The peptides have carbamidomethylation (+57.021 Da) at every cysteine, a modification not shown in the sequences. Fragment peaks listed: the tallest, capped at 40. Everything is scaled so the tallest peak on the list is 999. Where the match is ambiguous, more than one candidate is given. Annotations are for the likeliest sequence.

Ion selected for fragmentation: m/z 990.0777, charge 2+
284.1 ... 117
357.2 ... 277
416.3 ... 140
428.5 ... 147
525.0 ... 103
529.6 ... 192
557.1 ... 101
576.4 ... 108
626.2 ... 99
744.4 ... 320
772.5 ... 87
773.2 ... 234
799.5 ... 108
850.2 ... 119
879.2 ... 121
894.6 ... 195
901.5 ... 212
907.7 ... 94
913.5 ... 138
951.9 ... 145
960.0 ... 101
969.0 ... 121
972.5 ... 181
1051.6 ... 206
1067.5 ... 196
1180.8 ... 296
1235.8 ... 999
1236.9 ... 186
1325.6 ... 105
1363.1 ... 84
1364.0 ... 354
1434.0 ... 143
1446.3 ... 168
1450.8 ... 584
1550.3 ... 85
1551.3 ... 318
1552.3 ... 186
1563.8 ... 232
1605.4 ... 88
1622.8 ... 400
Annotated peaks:
y3: 357.2
b3: 416.3
y4: 428.5
b6: 744.4
y7: 799.5
y8-H2O: 894.6
b9: 1067.5
b10: 1180.8
y11: 1235.8
y11 iso1: 1236.9
y12: 1364.0
y13-NH3: 1434.0
y13: 1450.8
y14: 1563.8
b14: 1622.8
Likeliest peptide: [Delta:H(2)C(2)]-EIFLSQPILLELEAPLK (0.90)
Share of listed intensity explained: 57%
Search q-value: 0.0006
Observed mass: 1978.141 Da
Order not shown by the fragments: E1-F3, P7-L9, E11-E13, P15-K17

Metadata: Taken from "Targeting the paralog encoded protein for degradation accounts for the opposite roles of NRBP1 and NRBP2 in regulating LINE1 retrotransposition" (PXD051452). Species: Homo sapiens. Recorded for this sample: strain: MCF-7; material: cells; extract: immunoprecipitate, in-gel trypsin digest. Digestion was done with trypsin. Low-resolution MS/MS; allow 0.5 m/z on fragment masses.